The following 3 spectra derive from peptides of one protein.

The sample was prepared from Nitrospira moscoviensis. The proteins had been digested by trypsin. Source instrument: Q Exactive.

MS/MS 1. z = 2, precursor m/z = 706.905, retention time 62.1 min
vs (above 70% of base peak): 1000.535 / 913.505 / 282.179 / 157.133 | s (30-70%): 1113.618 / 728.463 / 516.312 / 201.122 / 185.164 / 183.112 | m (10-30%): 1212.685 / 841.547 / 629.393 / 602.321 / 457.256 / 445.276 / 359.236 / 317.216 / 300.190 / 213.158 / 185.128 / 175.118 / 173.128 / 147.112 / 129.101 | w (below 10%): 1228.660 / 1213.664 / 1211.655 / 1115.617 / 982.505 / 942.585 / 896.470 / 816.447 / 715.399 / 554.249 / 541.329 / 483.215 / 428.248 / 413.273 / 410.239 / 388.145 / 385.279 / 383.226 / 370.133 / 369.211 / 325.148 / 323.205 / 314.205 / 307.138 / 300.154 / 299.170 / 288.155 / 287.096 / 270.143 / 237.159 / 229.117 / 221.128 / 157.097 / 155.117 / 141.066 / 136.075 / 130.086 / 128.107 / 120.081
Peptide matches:
- VTVISPTLNEALR (0.99)
Peak assignments: 157.133 [int AL-CO]; 173.128 [a2]; 175.118 [y1]; 183.112 [b2-H2O]; 185.128 [int AL]; 185.164 [int VI-CO]; 201.122 [b2]; 213.158 [int VI]; 282.179 [b3-H2O]; 300.190 [b3]; 314.205 [int TVI]; 359.236 [y3]; 385.279 [a4]; 413.273 [b4]; 457.256 [y8++]; 602.321 [y5]; 715.399 [y6]; 816.447 [y7]; 896.470 [y8-NH3]; 913.505 [y8]; 1000.535 [y9]; 1113.618 [y10]; 1212.685 [y11]

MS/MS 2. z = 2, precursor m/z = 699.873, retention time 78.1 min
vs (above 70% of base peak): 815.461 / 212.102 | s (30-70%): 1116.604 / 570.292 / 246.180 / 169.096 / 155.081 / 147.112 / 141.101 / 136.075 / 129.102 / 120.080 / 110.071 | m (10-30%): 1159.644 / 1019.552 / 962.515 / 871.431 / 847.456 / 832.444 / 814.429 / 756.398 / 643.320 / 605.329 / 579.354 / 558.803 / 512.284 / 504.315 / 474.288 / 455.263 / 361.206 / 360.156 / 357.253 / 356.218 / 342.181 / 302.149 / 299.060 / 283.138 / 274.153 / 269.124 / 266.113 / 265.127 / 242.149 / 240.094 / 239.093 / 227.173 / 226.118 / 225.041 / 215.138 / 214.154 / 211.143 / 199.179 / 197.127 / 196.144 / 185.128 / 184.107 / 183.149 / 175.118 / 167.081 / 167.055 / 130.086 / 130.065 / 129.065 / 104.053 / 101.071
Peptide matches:
- APNPGFPLMLDVK (0.99)
Peak assignments: 104.053 [M immonium]; 120.080 [F immonium]; 129.102 [y1-H2O]; 130.086 [y1-NH3]; 141.101 [a2]; 147.112 [y1]; 169.096 [b2]; 246.180 [y2]; 265.127 [b3-H2O]; 266.113 [b3-NH3]; 269.124 [int NPG]; 283.138 [b3]; 302.149 [int PGF]; 342.181 [int PLM]; 360.156 [int MLD]; 361.206 [y3]; 455.263 [int PLML]; 474.288 [y4]; 512.284 [int PGFPL]; 558.803 [y10++]; 570.292 [int PLMLD]; 605.329 [y5]; 643.320 [int PGFPLM]; 815.461 [y7]; 1019.552 [y9]; 1116.604 [y10]

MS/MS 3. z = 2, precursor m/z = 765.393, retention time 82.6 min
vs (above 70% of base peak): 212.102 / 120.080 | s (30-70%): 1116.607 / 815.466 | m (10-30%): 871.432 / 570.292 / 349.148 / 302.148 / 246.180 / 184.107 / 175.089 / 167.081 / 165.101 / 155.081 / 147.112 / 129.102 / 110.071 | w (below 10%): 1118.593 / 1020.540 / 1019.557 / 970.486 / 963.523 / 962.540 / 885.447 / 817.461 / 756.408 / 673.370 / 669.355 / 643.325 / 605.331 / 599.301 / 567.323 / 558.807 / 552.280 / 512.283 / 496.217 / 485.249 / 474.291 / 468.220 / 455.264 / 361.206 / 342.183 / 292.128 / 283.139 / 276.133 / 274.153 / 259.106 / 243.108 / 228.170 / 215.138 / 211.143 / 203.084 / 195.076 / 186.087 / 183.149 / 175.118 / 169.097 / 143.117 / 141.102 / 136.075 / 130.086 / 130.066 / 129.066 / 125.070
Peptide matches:
- MAPNPGFPLMLDVK (0.99)
Peak assignments: 120.080 [F immonium]; 129.102 [y1-H2O]; 130.086 [y1-NH3]; 147.112 [y1]; 175.089 [a2]; 203.084 [b2]; 228.170 [y2-H2O]; 246.180 [y2]; 283.139 [int APN]; 302.148 [int PGF]; 342.183 [int PLM]; 361.206 [y3]; 455.264 [int PLML]; 474.291 [y4]; 512.283 [int PGFPL]; 558.807 [y10++]; 570.292 [int PLMLD]; 605.331 [y5]; 643.325 [int PGFPLM]; 815.466 [y7]; 962.540 [y8]; 1019.557 [y9]; 1116.607 [y10]

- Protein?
  precorrin-2 dehydrogenase (NITMOv2_1745, A0A0K2GB39).

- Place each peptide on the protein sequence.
  MAPNPGFPLMLDVK (1-14), APNPGFPLMLDVK (2-14), VTVISPTLNEALR (41-53).

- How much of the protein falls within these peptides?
  27 of 217 residues covered (12%).